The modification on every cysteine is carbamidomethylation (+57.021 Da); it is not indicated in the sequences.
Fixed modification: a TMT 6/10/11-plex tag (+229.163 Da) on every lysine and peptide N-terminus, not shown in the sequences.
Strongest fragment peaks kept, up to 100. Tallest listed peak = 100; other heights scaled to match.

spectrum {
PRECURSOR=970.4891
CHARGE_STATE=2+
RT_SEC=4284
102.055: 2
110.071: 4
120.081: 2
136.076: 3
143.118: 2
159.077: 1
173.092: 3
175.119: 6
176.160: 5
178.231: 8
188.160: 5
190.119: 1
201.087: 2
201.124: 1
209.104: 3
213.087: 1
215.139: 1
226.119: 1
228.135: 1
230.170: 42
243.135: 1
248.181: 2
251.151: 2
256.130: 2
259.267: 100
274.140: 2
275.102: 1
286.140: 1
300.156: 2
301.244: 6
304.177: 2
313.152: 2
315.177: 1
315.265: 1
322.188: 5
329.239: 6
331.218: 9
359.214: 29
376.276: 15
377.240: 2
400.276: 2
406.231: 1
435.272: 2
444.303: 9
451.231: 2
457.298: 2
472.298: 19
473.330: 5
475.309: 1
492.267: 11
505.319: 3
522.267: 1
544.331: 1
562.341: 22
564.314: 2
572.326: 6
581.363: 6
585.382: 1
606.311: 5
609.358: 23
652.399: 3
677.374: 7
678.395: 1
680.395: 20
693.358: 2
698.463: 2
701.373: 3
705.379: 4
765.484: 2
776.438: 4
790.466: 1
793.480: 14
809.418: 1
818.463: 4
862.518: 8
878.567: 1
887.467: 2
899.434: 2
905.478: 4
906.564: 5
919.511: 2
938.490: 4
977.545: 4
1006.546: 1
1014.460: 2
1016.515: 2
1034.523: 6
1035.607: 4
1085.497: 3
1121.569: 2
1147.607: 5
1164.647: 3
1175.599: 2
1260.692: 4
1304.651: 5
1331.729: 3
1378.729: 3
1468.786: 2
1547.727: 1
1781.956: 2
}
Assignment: VAGDEM(ox)DDAIINYIR
Certainty: 0.90
Lower-ranked matches: none close
Chemical formula: C80[13C]4H135N20[15N]O29S
Calculated monoisotopic mass: 1938.9560 Da
Precursor error: +3.9 ppm
Bonds covered: 9 of 14
Protein: Cell shape-determining protein MreB (mreB, Q01465)
Residues: 182-196
Measured neutral mass: 1938.964 Da
Order taken from the database: M6-D7, A9-I10, I11-I14
Peak assignments:
m/z 175.12: y1
m/z 678.40: y5
m/z 862.52: y7
m/z 977.55: y8
m/z 329.24: b1
m/z 400.28: b2
m/z 457.30: b3
m/z 572.33: b4
m/z 701.37: b5
m/z 1304.65: y11-CH4SO
m/z 899.43: b7-CH4SO
m/z 1014.46: b8-CH4SO
m/z 1085.50: b9-CH4SO
m/z 301.24: a1
m/z 544.33: a4
m/z 938.49: parent-CH4SO^2
m/z 102.06: immonium E
m/z 136.08: immonium Y
m/z 230.17: cleaved tag

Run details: This one is from Bacillus subtilis PY79. Experimental condition: strain: PY79; material: mature spores; extract: high pH reversed-phase peptide fraction; fraction: 1. Cleavage enzyme: trypsin. The mass spectrometer used for acquisition was Orbitrap Fusion.